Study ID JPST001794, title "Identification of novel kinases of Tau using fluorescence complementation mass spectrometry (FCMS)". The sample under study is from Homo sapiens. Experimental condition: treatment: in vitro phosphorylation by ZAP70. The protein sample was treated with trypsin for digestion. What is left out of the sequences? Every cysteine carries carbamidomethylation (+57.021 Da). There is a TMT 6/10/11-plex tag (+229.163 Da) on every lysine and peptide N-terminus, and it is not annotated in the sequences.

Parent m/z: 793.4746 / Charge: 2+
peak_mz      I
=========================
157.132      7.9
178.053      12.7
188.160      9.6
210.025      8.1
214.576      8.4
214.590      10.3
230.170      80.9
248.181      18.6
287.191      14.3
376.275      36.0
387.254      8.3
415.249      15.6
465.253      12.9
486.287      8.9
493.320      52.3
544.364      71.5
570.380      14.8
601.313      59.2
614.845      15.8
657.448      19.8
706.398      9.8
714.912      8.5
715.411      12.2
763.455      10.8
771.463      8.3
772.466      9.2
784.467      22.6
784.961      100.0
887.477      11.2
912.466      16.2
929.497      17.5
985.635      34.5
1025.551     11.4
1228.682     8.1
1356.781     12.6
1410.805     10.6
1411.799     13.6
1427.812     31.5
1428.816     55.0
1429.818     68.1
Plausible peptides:
#1 GQAN(deam)ATRIPAK 99%
Formula: C63[13C]8H122N18[15N]2O20
Theoretical neutral mass: 1584.9353 Da
Error: -0.4 ppm
Explained intensity: 61%
Bond coverage: 7 of 10
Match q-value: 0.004
From protein: Microtubule-associated protein tau (MAPT, P10636)
Protein positions: 481-491
Organism: Homo sapiens
Stretches of unproven order: A5-R7, P9-A10
Peaks accounted for: intact tag at 230.170; b1 at 287.191; y1 at 376.275; a2 at 387.254; b2 at 415.249; b7++ at 465.253; b3 at 486.287; y7++ at 493.320; y3 at 544.364; b4 at 601.313; y4 at 657.448; precursor-H2O++ at 784.467; precursor-NH3++ at 784.961; b7-NH3 at 912.466; b7 at 929.497; y7 at 985.635; b8-NH3 at 1025.551